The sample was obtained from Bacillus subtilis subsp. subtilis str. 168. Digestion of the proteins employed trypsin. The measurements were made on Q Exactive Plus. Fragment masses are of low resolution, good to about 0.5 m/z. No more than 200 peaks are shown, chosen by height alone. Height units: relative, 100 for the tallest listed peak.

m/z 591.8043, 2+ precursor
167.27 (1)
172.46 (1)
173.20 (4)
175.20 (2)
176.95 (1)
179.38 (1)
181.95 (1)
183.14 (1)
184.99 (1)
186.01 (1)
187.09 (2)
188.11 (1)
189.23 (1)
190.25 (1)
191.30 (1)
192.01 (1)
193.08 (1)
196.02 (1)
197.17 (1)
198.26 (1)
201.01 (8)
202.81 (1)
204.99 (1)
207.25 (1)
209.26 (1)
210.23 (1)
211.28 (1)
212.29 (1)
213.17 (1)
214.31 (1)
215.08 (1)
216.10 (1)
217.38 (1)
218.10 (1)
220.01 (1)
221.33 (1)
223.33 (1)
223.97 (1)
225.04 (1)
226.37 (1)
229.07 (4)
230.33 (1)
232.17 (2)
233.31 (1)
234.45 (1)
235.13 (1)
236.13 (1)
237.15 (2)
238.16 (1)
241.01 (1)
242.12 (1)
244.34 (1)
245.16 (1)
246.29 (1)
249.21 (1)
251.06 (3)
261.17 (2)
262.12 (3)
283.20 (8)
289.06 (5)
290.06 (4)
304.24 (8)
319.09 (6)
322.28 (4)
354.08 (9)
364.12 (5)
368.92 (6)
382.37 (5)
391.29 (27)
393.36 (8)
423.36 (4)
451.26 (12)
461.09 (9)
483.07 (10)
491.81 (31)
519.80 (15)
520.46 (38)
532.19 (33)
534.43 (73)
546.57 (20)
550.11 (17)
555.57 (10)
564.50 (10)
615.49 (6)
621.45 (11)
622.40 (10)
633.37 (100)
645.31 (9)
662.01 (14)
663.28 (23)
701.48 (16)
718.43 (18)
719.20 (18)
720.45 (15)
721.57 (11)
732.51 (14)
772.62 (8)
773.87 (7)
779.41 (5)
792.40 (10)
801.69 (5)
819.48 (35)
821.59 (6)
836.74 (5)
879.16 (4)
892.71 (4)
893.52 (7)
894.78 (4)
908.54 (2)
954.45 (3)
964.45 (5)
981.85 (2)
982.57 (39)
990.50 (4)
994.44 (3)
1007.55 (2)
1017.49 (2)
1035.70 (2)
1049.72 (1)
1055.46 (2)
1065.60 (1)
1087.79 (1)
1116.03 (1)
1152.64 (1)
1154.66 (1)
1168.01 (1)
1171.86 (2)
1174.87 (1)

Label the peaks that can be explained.
304.24 [y2], 391.29 [y3], 520.46 [y4], 633.37 [y5], 732.51 [y6], 819.48 [y7], 982.57 [y8], 491.81 [y8 2+], 201.01 [b2], 364.12 [b3], 451.26 [b4], 550.11 [b5], 663.28 [b6], 792.40 [b7], 615.49 [y5-H2O], 964.45 [y8-H2O], 532.19 [b5-H2O], 645.31 [b6-H2O], 990.50 [b9-H2O], 173.20 [a2], 423.36 [a4]

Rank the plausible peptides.
SLYSVLESER
ID confidence: 99%

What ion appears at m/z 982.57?
It is y8 at m/z 982.57: the last 8 residues (YSVLESER), charge 1+.

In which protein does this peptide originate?
SPbeta prophage-derived uncharacterized protein YopQ (yopQ, O34448), residues 73 to 82.

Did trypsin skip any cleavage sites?
No, none.